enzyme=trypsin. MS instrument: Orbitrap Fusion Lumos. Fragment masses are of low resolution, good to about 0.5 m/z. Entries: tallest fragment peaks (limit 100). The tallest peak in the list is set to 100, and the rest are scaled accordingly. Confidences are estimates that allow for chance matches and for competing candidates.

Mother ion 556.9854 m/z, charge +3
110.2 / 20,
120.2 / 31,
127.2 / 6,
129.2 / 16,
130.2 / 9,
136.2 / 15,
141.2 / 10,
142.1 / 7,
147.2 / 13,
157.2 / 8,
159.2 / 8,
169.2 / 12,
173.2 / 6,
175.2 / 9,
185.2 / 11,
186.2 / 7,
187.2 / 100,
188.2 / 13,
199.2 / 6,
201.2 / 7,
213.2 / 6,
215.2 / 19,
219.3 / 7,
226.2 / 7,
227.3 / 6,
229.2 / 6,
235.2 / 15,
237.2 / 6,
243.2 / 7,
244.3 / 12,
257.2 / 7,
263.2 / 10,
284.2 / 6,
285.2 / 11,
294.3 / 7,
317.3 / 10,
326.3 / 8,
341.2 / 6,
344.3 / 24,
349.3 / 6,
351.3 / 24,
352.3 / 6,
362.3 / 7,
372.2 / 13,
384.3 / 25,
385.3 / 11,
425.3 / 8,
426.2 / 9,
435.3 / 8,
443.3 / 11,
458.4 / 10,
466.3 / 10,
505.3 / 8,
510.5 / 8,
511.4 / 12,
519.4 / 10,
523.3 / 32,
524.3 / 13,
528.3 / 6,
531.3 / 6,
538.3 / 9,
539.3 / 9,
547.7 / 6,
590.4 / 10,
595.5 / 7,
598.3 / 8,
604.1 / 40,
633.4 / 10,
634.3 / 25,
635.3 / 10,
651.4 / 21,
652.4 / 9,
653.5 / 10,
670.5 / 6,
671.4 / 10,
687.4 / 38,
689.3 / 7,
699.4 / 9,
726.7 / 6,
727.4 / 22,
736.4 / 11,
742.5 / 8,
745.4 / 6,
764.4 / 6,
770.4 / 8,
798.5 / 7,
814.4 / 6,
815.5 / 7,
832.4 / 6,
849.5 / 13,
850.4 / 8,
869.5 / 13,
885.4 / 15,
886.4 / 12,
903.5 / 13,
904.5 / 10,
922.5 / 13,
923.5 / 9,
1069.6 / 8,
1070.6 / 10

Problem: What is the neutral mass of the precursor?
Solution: Take the m/z, subtract 1.00728, multiply what remains by 3, and you get 1667.934 Da.

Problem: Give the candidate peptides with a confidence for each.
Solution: VKGDWLVALPAGLSSR, 99%

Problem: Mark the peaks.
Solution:
604.1 → b12²⁺
687.4 → y7
344.3 → y7²⁺
869.5 → b8
285.2 → b3
590.4 → y6
519.4 → y5
175.2 → y1
699.4 → b6
157.2 → y1-H2O
159.2 → W immonium
435.3 → b8²⁺
798.5 → b7
257.2 → a3
349.3 → y3

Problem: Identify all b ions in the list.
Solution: b3, b6, b7, b8 and b12.

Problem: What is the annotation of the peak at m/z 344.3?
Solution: mz=344.3; ion=y7²⁺; description=the last 7 residues (PAGLSSR), charge 2+